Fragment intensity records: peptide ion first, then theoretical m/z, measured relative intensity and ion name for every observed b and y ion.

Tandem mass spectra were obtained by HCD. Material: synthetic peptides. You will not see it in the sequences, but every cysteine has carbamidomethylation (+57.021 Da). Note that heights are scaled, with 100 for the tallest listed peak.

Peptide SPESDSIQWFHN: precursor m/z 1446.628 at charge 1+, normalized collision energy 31
  [270.120, 100] (y2)
  [314.135, 24] (b3)
  [417.188, 54] (y3)
  [516.194, 40] (b5)
  [603.267, 64] (y4)
  [731.326, 32] (y5)
  [844.368, 72] (b8)
  [931.442, 48] (y7)
  [1030.448, 52] (b9)
  [1133.501, 33] (y9)
  [1177.516, 28] (b10)
  [1314.575, 61] (b11)

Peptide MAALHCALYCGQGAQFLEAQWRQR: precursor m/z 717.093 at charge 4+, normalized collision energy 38
  [175.119, 35] (y1)
  [203.085, 18] (b2)
  [274.122, 12] (b3)
  [303.178, 15] (y2)
  [342.651, 6] (b6++)
  [378.170, 3] (b7++)
  [387.206, 5] (b4)
  [422.730, 22] (y6++)
  [459.279, 3] (y3)
  [487.252, 13] (y7++)
  [516.244, 4] (b9++)
  [524.265, 19] (b5)
  [543.794, 17] (y8++)
  [617.328, 34] (y9++)
  [681.357, 33] (y10++)
  [684.296, 23] (b6)
  [716.876, 22] (y11++)
  [745.387, 100] (y12++)
  [755.333, 58] (b7)
  [773.417, 3] (y5)
  [809.416, 27] (y13++)
  [837.927, 79] (y14++)
  [844.454, 11] (y6)
  [868.417, 53] (b8)
  [917.942, 42] (y15++)
  [973.496, 4] (y7)
  [999.474, 18] (y16++)
  [1031.480, 13] (b9)
  [1086.580, 6] (y8)
  [1091.534, 4] (y18++)
  [1171.549, 6] (y19++)

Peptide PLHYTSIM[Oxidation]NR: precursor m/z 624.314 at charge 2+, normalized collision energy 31
  [175.119, 4] (y1)
  [211.144, 4] (b2)
  [289.162, 1] (y2)
  [348.203, 29] (b3)
  [436.197, 3] (y3)
  [480.236, 1] (b8++)
  [511.266, 8] (b4)
  [519.245, 100] (y8++)
  [549.281, 5] (y4)
  [575.787, 11] (y9++)
  [612.314, 3] (b5)
  [636.313, 14] (y5)
  [699.346, 2] (b6)
  [737.361, 52] (y6)
  [900.424, 65] (y7)
  [1037.483, 15] (y8)
  [1150.567, 2] (y9)

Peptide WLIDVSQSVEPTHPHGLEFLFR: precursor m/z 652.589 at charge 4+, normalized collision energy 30
  [175.119, 4] (y1)
  [300.171, 26] (b2)
  [322.187, 2] (y2)
  [435.271, 2] (y3)
  [484.258, 12] (y12+++)
  [509.777, 3] (y8++)
  [527.272, 1] (y13+++)
  [528.282, 9] (b4)
  [558.303, 10] (y9++)
  [560.295, 1] (y14+++)
  [582.340, 6] (y4)
  [589.306, 2] (y15+++)
  [626.833, 9] (y10++)
  [627.350, 17] (b5)
  [631.992, 1] (y16+++)
  [661.002, 3] (y17+++)
  [677.357, 5] (y11++)
  [694.025, 1] (y18+++)
  [711.382, 5] (y5)
  [714.382, 4] (b6)
  [725.883, 100] (y12++)
  [770.062, 4] (y20+++)
  [790.404, 36] (y13++)
  [839.939, 25] (y14++)
  [842.441, 4] (b7)
  [881.488, 6] (y7)
  [883.455, 52] (y15++)
  [929.473, 5] (b8)
  [947.484, 6] (y16++)
  [991.000, 14] (y17++)
  [1018.547, 3] (y8)
  [1040.534, 3] (y18++)
  [1098.048, 3] (y19++)
  [1115.600, 28] (y9)
  [1450.759, 1] (y12)